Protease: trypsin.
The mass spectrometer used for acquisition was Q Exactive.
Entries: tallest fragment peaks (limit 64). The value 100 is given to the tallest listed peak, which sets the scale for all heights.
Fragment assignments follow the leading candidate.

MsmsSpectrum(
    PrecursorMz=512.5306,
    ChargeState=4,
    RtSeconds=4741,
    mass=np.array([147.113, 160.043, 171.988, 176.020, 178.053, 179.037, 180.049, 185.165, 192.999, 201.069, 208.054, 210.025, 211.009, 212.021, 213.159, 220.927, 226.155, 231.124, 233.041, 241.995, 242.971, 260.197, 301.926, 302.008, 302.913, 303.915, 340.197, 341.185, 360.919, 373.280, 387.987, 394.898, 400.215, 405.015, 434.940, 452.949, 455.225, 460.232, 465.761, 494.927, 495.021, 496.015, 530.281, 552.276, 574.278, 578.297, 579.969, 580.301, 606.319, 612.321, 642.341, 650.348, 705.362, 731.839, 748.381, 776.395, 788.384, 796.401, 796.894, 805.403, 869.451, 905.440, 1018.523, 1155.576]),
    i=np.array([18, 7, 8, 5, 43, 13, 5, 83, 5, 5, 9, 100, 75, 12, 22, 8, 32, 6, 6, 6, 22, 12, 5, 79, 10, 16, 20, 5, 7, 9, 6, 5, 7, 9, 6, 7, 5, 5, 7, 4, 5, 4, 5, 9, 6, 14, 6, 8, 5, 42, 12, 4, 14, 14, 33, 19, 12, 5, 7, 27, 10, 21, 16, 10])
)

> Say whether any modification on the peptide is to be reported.
Yes, modified as follows: carbamidomethylation on C14.

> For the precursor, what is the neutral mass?
Taking the proton mass 1.00728 off the m/z and then multiplying by 4 gives 2046.093 Da.

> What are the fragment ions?
147.113 [y1] | 185.165 [a2] | 213.159 [b2] | 260.197 [y2] | 340.197 [int PKN] | 373.280 [y3] | 455.225 [int KNPD] | 552.276 [int PKNPD] | 578.297 [y10++] | 579.969 [y15+++] | 580.301 [y15+++ M+1] | 612.321 [y16+++] | 642.341 [y11++] | 705.362 [y6] | 748.381 [y13++] | 776.395 [y7] | 796.401 [y14-H2O++] | 796.894 [y14-NH3++] | 805.403 [y14++] | 869.451 [y15++] | 905.440 [y8] | 1018.523 [y9] | 1155.576 [y10]

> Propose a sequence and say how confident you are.
VLPKNPDKHLEAGC[Carbamidomethyl]DLLK
Reliability: 0.99

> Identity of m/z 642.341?
m/z 642.341 is identified as y11++, representing the last 11 residues (KHLEAGCDLLK), charge 2+.